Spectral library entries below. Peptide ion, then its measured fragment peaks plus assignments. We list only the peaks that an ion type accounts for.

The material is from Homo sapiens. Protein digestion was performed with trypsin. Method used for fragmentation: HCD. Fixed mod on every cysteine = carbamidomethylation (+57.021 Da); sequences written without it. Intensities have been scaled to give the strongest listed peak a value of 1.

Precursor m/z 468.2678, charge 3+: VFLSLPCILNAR
120.081/0.723 immonium F
133.044/0.147 immonium C(cam)
158.092/0.155 y_1-NH3
175.119/0.271 y_1
219.150/0.471 a_2
230.096/0.213 int. PC-CO
246.157/0.093 y_2
247.145/0.286 b_2
258.093/0.286 int. PC
343.172/0.122 y_3-NH3
360.202/0.318 y_3
422.231/0.179 y_7^2+
429.251/0.221 b_4-H2O
473.285/1.000 y_4
560.347/0.104 b_5
586.366/0.496 y_5
746.403/0.496 y_6
843.450/0.593 y_7
Reliability: firm, 99%